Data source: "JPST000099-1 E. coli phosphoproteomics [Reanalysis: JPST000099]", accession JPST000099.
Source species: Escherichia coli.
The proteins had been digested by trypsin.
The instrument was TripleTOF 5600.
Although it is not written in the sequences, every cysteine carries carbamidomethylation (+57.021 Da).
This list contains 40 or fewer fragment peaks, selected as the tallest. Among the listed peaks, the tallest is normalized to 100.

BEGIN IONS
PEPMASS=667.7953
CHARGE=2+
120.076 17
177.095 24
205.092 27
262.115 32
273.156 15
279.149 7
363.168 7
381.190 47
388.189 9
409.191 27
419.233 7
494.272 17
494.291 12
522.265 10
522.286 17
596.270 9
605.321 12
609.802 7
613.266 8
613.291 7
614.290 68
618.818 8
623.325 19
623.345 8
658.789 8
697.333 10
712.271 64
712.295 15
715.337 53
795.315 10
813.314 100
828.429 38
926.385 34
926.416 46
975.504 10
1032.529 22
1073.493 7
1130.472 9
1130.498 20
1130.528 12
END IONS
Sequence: GFGFITPEDGS[Phospho]K
Probability: 98%
Other contenders: -
Modified residues: phosphorylation on S11
Molecular formula: C57H84N13O22P
Theoretical neutral mass: 1333.5591 Da
Precursor error: +12.7 ppm
Cleavages seen: 5 of 11
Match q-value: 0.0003
Precursor neutral mass: 1333.576 Da
Residues the ladder does not order: G1-F2, P7-K12
Labelled peaks:
b(3)	262.115
y(3)-H3PO4	273.156
a(4)	381.190
y(4)-H3PO4	388.189
b(4)	409.191
a(5)	494.272
b(5)	522.265
y(6)-H3PO4	614.290
b(6)	623.325
prec-H2O²⁺	658.789
y(7)-H3PO4	715.337
y(7)	813.314
y(8)	926.385
y(10)	1130.472